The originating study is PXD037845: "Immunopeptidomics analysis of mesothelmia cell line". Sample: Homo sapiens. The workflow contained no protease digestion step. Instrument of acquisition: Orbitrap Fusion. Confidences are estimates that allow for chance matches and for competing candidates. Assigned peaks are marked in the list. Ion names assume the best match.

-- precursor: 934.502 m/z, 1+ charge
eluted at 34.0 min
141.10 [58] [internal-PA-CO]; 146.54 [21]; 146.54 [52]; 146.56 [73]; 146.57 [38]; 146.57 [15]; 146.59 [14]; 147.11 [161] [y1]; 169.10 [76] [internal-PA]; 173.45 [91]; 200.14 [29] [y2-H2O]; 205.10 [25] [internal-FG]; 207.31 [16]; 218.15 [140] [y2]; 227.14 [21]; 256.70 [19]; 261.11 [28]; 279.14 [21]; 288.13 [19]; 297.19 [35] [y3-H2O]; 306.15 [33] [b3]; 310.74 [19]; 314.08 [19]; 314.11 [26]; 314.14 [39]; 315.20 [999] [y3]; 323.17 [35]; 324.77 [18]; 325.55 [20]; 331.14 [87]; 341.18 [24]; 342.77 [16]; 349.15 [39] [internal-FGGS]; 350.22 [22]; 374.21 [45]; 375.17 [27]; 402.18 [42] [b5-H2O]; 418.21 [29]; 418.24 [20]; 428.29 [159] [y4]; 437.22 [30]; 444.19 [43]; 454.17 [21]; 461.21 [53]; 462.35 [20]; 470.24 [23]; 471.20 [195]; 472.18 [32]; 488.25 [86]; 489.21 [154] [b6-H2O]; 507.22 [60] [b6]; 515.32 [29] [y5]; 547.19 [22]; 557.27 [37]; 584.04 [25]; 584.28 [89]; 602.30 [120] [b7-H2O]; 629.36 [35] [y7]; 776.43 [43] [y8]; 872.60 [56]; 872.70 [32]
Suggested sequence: SAFGGSLPAK
Posterior probability: 0.99
Chemical formula: C42H67N11O13 | Calculated mass: 933.4920 Da | Intensity explained: 58% | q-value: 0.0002 | Protein: HAUS augmin-like complex subunit 6 (HAUS6, Q7Z4H7) | Position in protein: 519-528 | Species: Homo sapiens | Precursor neutral mass: 933.495 Da